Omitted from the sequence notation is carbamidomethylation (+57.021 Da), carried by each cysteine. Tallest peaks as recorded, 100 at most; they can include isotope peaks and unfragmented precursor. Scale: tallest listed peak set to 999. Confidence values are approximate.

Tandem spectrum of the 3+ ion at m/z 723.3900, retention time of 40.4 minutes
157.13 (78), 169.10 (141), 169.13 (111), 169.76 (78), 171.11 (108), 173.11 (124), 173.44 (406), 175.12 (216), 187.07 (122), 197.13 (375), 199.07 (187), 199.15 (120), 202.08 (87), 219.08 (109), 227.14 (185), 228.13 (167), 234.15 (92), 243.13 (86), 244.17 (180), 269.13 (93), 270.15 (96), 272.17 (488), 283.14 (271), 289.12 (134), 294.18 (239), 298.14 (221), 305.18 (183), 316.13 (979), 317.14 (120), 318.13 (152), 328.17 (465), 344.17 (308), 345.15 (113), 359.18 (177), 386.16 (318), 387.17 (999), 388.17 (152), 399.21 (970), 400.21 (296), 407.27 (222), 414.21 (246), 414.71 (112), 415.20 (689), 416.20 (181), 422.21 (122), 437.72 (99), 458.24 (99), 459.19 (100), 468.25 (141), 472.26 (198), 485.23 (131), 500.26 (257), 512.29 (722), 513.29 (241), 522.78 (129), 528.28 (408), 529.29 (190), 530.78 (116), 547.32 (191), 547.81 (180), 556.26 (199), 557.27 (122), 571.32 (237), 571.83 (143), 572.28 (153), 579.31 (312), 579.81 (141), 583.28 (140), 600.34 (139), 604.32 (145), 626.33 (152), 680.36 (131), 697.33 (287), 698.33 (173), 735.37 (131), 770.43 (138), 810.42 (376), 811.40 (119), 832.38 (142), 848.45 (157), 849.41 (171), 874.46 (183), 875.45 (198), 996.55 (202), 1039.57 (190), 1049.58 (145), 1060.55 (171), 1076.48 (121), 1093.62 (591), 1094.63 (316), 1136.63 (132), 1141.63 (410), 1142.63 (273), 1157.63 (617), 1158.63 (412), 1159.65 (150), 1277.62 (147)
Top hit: (ac)-IGMAIPAM(ox)AIPPVIMNTLEK - 35%; else something else - 65%
Observed mass: 2167.148 Da
Fragment annotation:
344.17 b3
359.18 y6-H2O^2
415.20 b4
522.78 y9^2
528.28 b5
571.32 y10^2
604.32 y5
735.37 y6
848.45 y7
1141.63 y10
1142.63 y10 isotope
1157.63 b12-CH4SO
1158.63 b12-CH4SO isotope

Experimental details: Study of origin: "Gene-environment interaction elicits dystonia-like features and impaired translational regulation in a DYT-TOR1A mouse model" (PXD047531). Origin (species): Mus musculus. The sample: material: cerebral cortex; treatment: naive (no nerve injury); fraction: 5. The proteins had been digested by trypsin. The spectra come from Orbitrap Fusion, and fragmentation was by HCD.